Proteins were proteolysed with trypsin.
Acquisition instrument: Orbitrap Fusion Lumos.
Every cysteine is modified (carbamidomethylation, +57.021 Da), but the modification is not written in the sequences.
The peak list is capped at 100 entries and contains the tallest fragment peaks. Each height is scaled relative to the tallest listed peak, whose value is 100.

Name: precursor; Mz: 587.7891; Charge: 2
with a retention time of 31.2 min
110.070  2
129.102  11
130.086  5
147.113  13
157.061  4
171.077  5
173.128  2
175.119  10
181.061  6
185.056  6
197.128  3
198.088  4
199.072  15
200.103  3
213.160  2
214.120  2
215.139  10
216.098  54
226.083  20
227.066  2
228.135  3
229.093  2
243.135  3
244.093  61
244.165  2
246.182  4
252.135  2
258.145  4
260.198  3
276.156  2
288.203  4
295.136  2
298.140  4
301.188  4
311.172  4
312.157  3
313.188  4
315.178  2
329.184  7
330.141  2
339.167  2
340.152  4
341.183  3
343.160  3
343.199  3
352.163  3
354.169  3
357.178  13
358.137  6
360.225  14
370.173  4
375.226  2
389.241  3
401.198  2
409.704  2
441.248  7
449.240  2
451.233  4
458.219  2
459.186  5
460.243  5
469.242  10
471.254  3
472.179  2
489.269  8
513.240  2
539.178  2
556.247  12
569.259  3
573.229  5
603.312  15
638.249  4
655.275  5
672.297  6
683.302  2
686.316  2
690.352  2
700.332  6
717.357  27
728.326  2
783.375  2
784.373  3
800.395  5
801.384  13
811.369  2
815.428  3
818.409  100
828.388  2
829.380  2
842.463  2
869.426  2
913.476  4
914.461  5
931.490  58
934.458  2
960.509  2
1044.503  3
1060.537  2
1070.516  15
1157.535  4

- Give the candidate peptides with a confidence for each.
  NEITNNENVK - 99%

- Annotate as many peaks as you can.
  y7 at 818.409; b2 at 244.093; y8 at 931.490; a2 at 216.098; y6 at 717.357; b2-H2O at 226.083; y5 at 603.312; y3 at 360.225; b3 at 357.178; y1 at 147.113; y7-NH3 at 801.384; y1-H2O at 129.102; int(IT) at 215.139; y4 at 489.269; a3 at 329.184; int(NNE) at 358.137; y6-NH3 at 700.332; y8-NH3 at 914.461; int(TNNE) at 459.186; y7-H2O at 800.395; y1-NH3 at 130.086; y2 at 246.182; y8-H2O at 913.476; b3-NH3 at 340.152; y4-H2O at 471.254; int(IT-H2O) at 197.128; y3-NH3 at 343.199; int(EI) at 243.135; int(ENV) at 343.160; y9 at 1060.537; b2-NH3 at 227.066; int(TNN) at 330.141; int(NN) at 229.093; b6 at 686.316; int(NNEN) at 472.179; int(NV) at 214.120; b4 at 458.219; b3-H2O at 339.167; y7-NH3 2+ at 401.198; y7 2+ at 409.704

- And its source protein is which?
  VWFD domain-containing protein (g.16745, A0A1B6F580, Cuerna arida), residues 19 to 28.